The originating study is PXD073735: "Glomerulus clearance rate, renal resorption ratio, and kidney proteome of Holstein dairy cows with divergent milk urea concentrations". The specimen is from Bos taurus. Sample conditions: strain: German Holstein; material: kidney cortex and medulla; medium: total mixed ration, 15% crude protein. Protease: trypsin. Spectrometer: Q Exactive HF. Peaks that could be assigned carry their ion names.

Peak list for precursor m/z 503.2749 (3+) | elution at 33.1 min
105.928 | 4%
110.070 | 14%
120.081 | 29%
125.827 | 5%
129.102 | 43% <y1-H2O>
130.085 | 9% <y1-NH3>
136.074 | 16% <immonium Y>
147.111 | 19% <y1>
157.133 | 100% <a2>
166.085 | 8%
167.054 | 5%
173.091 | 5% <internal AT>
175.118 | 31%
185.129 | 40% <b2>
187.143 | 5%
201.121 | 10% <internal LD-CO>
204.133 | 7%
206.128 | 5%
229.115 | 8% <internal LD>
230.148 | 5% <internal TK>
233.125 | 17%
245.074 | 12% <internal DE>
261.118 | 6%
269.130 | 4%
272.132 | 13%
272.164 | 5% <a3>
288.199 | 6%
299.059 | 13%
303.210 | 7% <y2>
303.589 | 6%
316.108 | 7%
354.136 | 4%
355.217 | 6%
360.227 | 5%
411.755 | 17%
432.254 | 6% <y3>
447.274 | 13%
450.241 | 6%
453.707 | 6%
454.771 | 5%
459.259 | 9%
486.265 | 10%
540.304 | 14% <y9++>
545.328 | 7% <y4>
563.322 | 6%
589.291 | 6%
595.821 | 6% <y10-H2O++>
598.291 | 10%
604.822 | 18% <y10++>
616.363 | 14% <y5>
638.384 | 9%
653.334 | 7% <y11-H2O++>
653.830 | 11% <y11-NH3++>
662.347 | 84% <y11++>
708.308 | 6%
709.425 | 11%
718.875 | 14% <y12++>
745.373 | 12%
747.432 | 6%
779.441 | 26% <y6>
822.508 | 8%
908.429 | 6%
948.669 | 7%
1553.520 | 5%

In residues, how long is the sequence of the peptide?
Number of residues: 13.

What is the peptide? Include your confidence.
  ALDEATKYALERK, near certain, 99%

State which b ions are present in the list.
b2.

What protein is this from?
Medium-chain specific acyl-CoA dehydrogenase, mitochondrial (ACADM, Q3SZB4), residues 295 to 307.

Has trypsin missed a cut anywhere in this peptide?
2, namely after K7 and R12.

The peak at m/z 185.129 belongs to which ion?
m/z 185.129 is b2: the first 2 residues (AL), charge 1+.